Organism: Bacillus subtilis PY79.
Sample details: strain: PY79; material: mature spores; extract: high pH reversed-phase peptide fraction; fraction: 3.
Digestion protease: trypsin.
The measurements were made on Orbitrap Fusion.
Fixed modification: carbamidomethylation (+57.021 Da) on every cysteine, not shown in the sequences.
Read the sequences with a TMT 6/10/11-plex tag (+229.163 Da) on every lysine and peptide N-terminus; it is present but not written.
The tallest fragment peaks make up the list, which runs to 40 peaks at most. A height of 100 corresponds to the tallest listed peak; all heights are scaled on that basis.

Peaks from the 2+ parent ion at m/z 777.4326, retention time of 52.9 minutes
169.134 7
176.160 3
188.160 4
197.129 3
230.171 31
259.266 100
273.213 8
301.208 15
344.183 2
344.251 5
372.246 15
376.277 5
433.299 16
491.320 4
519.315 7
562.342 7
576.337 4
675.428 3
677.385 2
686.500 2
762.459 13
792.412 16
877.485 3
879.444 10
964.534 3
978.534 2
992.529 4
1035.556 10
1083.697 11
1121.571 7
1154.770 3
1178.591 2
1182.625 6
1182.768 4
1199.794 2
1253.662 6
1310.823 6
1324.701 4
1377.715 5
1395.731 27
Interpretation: AAFGTDSLEGK (prob. 99%)
Mods: only the fixed ones; Share of listed intensity explained: 52%; Source protein: Leucine dehydrogenase (yqiT, P54531); Protein positions: 164-174; Taxon: Bacillus subtilis; Neutral mass: 1552.851 Da; Residues the ladder does not order: none
Marked peaks: y(1) +K 376.28, y(2) +G 433.30, y(3) +E 562.34, y(4) +L 675.43, y(5) +S 762.46, y(6) +D 877.49, y(7) +T 978.53, y(8) +G 1035.56, y(9) +F 1182.63, y(10) +A 1253.66, b(1) +A 301.21, b(2) +A 372.25, b(3) +F 519.32, b(4) +G 576.34, b(5) +T 677.39, b(6) +D 792.41, b(7) +S 879.44, b(8) +L 992.53, b(9) +E 1121.57, b(10) +G 1178.59, a(1) 273.21, a(2) 344.25, a(3) 491.32, a(8) 964.53, tag ion 230.17